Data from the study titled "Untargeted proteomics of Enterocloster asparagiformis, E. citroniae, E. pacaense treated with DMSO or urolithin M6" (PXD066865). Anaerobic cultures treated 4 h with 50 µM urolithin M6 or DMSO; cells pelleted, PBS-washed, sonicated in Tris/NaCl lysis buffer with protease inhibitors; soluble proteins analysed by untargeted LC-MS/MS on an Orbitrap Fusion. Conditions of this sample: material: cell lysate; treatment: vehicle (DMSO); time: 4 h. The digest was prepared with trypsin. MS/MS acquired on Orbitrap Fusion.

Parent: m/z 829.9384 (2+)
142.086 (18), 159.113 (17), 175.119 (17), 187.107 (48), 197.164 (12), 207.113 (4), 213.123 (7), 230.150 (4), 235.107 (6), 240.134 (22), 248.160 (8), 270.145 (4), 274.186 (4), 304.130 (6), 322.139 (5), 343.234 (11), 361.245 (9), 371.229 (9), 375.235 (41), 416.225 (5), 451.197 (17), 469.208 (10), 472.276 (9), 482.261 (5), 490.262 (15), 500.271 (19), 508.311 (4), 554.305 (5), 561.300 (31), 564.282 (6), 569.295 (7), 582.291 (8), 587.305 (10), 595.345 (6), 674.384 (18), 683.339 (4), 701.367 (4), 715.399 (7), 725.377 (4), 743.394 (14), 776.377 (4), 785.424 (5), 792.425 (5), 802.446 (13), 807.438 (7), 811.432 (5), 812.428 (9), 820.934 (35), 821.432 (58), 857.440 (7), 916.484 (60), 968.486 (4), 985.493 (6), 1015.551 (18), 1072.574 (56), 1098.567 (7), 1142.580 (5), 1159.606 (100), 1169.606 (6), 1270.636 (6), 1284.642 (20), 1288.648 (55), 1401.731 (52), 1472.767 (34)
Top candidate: K[+58.0055]ALESGVNQLADTVR
Confidence: 0.75
Neutral mass: 1657.862 Da
Annotated peaks: 159.113: a1 | 175.119: y1 | 230.150: a2 | 240.134: b2-H2O | 274.186: y2 | 343.234: a3 | 371.229: b3 | 375.235: y3 | 472.276: a4 | 482.261: b4-H2O | 490.262: y4 | 500.271: b4 | 561.300: y5 | 569.295: b5-H2O | 587.305: b5 | 674.384: y6 | 701.367: y13²⁺ | 715.399: a7 | 725.377: b7-H2O | 743.394: b7 | 802.446: y7 | 820.934: p-H2O²⁺ | 821.432: p-NH3²⁺ | 857.440: b8 | 916.484: y8 | 985.493: b9 | 1015.551: y9 | 1072.574: y10 | 1142.580: y11-NH3 | 1159.606: y11 | 1169.606: b11 | 1270.636: y12-H2O | 1284.642: b12 | 1288.648: y12 | 1401.731: y13 | 1472.767: y14